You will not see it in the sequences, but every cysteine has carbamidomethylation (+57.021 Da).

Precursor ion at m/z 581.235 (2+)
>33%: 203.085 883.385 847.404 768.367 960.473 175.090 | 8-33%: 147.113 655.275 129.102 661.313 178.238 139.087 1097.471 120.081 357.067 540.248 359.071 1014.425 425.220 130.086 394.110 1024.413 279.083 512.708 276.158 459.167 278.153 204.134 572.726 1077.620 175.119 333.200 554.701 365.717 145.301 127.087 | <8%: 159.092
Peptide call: M(+15.99)MDIDDFMK
Confidence: highly likely, 95%
Runners-up: none
Mods: oxidation on M1 | Monoisotopic mass: 1160.4552 Da | Cleavages seen: 8 of 8 | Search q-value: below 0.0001 | Observed mass: 1160.455 Da
Labelled peaks: immonium F = 120.081; y1-H2O = 129.102; y1-NH3 = 130.086; y1 = 147.113; y2 = 278.153; b2 = 279.083; b3 = 394.110; y3 = 425.220; y4 = 540.248; precursor-NH3(2+) = 572.726; y5 = 655.275; y7 = 883.385; y8 = 1014.425

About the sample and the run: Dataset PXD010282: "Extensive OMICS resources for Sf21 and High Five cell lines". Species listed for the study: Spodoptera frugiperda and Trichoplusia ni. Proteins were digested with trypsin. These are deconvoluted peaks, so an ion of higher charge, the precursor included, can appear at its 1+ m/z.